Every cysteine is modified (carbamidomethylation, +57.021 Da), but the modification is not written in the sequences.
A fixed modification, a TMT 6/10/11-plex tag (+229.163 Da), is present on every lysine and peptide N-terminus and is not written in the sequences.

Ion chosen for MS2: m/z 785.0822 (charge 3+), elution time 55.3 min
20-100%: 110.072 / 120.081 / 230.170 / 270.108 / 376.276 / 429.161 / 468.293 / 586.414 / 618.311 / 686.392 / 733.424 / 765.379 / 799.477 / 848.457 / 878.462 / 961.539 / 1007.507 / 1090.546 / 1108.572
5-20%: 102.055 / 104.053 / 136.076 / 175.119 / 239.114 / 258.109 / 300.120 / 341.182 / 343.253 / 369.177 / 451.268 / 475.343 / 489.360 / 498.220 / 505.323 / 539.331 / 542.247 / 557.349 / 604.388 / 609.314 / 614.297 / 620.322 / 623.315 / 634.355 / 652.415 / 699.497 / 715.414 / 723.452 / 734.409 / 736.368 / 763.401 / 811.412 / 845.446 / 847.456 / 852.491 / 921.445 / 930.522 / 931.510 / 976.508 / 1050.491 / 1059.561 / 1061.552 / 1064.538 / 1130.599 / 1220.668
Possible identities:
  LCDFLETHFLDEEVK (confidence 0.90)
Modified residues: only the fixed ones | Theoretical neutral mass: 2352.2077 Da | Precursor error: +7.2 ppm | Intensity explained: 48% | Backbone bonds with an ion: 12 of 14 | From protein: Ferritin light chain (FTL, P02792) | Protein positions: 126-140 | Protein's organism: Homo sapiens | Observed mass: 2352.225 Da | Residues the ladder does not order: C2-D3, T7-H8
Peak identities: H immonium at 110.072, y1 at 376.276, tag ion at 230.170, y5 at 848.457, b6 at 1007.507, y6 at 961.539, b4 at 765.379, b3 at 618.311, F immonium at 120.081, b5 at 878.462, y4 at 733.424, b7-H2O at 1090.546, y2 at 475.343, E immonium at 102.055, y3 at 604.388, b8 2+ at 623.315, b1 at 343.253, y4-H2O at 715.414, internal TH at 239.114

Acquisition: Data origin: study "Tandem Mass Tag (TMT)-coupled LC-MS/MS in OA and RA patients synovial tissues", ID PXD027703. Species of origin: Homo sapiens. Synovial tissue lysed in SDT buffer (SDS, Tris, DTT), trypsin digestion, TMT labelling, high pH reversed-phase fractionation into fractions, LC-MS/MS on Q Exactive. Conditions of this sample: run type: fraction series; material: synovial tissue; mixed groups: rheumatoid arthritis pools and osteoarthritis pools; extract: high pH reversed-phase peptide fraction. Proteolysis was carried out with trypsin. Instrument used: Q Exactive. Fragmentation used: HCD.